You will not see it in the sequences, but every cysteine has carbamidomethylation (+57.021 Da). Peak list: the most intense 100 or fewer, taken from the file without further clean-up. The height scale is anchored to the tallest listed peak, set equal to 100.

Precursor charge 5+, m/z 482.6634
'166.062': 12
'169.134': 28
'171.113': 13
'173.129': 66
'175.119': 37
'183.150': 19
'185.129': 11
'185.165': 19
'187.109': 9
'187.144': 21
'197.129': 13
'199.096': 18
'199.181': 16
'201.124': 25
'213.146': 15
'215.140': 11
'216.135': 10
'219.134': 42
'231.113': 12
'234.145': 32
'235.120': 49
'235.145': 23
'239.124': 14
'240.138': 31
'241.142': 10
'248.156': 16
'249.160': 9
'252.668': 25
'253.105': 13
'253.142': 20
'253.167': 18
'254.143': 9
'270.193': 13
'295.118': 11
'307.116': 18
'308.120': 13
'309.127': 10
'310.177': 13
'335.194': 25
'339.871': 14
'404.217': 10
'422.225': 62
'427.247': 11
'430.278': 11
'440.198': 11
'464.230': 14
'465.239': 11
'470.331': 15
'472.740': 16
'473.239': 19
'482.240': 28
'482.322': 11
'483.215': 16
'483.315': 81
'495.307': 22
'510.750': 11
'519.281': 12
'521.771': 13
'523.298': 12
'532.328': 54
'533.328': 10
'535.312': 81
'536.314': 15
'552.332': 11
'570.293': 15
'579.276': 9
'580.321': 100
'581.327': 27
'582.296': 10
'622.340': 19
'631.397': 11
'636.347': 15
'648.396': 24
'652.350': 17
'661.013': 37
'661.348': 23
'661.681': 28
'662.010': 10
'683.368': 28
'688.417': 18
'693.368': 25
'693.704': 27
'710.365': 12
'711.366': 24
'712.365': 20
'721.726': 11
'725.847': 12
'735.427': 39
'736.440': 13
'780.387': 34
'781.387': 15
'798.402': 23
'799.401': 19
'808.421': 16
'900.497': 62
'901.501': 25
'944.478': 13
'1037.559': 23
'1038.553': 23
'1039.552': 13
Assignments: 219.134 y2; 270.193 b2; 532.328 b4; 631.397 b5; 688.417 b6; 900.497 b8; 1037.559 b9; 519.281 b9 2+; 636.347 b11 2+; 661.013 b17 3+; 693.368 b18 3+; 201.124 y2-H2O; 533.328 b4 isotope; 661.348 b17 3+ isotope; 661.681 b17 3+ 2nd isotope; 662.010 b17 3+ 3rd isotope; 693.704 b18 3+ isotope; 901.501 b8 isotope
First choice: LRVYVGPDHPHQAQRPEPISL, probability 99%
Modifications: none
Theoretical neutral mass: 2408.2713 Da
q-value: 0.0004
Species: Nitrospira moscoviensis

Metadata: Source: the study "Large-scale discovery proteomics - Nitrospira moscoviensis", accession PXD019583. Organism(s): Nitrospira moscoviensis. Sample conditions: strain: M-1; genome: NZ_CP011801.1; material: cells; medium: NOB mineral salts medium with nitrite; setting: membrane bioreactor, steady state; extract: membrane protein fraction (DDM solubilised). Peptides were produced with trypsin as the protease. Spectra were acquired on Q Exactive.